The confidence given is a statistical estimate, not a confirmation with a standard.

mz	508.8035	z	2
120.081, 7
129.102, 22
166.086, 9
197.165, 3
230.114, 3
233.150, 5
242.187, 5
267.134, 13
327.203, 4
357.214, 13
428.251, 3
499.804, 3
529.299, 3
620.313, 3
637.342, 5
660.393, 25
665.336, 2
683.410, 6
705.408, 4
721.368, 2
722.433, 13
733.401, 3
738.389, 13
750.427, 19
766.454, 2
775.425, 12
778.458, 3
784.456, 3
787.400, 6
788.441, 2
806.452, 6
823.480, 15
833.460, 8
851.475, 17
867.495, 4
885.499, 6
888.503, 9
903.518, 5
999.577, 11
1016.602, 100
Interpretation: KLDPTKTTL - 99%
Mods: none | Theoretical neutral mass: 1015.5914 Da | Mass error: +1.1 ppm | Matched intensity: 50% | Protein: Protein NDRG1 (NDRG1, Q92597) | Protein positions: 275-283 | Species: Homo sapiens | Stretches of unproven order: P4-K6
Fragment assignments: 233.150 = y2 | 242.187 = b2 | 327.203 = internal PTK | 357.214 = b3 | 428.251 = internal PTKT | 529.299 = internal PTKTT | 660.393 = y6 | 683.410 = b6 | 766.454 = b7-H2O | 775.425 = y7 | 784.456 = b7 | 867.495 = b8-H2O | 885.499 = b8 | 888.503 = y8 | 1016.602 = precursor

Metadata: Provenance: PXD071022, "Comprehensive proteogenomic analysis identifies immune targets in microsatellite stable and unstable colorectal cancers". The sample originates from Homo sapiens. Experimental condition: material: primary tumor tissue (colon); clinical group: colorectal adenocarcinoma; extract: HLA class I peptides (W6/32 immunoprecipitation). No protease step here; the peptides were measured undigested. Spectra were acquired on Orbitrap Ascend.